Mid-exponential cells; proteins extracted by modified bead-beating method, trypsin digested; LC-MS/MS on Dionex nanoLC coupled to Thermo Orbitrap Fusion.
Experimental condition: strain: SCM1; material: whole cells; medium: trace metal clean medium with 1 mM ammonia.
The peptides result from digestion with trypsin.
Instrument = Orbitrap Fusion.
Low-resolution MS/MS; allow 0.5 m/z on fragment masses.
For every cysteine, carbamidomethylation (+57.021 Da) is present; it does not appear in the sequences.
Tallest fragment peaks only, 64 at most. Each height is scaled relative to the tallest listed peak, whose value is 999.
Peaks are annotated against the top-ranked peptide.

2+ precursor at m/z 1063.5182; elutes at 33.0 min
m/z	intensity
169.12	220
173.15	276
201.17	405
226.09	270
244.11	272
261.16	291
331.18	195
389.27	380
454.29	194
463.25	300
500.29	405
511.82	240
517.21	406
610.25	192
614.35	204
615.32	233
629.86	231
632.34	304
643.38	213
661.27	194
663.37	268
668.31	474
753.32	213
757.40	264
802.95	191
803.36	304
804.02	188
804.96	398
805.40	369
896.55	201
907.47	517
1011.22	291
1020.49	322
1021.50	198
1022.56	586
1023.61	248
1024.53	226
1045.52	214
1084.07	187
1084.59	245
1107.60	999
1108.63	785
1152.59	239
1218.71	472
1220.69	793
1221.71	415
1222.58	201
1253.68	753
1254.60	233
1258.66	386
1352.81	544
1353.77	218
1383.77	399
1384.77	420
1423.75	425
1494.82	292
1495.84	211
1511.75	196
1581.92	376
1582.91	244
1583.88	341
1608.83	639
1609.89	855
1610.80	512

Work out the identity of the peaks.
668.31 y5, 896.55 y7, 1024.53 y8, 1152.59 y9, 1253.68 y10, 1352.81 y11, 1423.75 y12, 1494.82 y13, 389.27 b3, 632.34 b5, 614.35 b5-18, 615.32 b5-17, 757.40 b7-17, 1084.59 b10-18, 244.11 y2-17 or b2-17, 261.16 y2 or b2, 1254.60 y10 isotope, 1353.77 y11 isotope, 1495.84 y13 isotope

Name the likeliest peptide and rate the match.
{"IFQNEAAVTQQEVMEFNK": "high, 99%"}